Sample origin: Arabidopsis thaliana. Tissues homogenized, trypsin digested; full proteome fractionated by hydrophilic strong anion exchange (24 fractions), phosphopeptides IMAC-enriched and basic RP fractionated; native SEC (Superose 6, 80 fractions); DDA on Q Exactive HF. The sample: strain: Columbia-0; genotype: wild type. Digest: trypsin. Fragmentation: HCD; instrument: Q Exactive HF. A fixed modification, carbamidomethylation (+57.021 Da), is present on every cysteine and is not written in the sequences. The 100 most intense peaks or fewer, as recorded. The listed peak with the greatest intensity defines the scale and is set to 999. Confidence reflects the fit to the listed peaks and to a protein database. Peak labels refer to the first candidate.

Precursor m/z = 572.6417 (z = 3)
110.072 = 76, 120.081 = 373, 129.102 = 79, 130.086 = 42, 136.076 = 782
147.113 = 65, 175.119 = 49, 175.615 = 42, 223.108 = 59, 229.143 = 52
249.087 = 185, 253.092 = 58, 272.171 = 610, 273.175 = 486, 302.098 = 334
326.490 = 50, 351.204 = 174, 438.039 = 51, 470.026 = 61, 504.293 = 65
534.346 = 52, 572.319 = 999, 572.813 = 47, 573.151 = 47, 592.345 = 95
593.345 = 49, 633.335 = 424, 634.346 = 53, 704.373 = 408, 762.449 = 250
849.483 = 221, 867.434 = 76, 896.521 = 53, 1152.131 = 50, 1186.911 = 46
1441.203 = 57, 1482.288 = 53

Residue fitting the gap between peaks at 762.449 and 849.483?
The step is 87.034; serine (S) has residue mass 87.032 and matches it.

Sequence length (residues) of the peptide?
It contains 15 residues.

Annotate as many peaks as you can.
y1 +K (147.113) | y3 +GF (351.204) | y5 +LQ (592.345) | y7 +GI (762.449) | y8 +S (849.483) | b4 (504.293) | b5 +E (633.335) | b6 +A (704.373) | b7 +Y (867.434) | y1-18 (129.102) | y1-17 (130.086) | Imm-F (120.081) | Imm-Y (136.076) | y5 13C (593.345)

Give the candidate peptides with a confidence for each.
RSIFEAYSGILQGFK
ID confidence: firm, 99%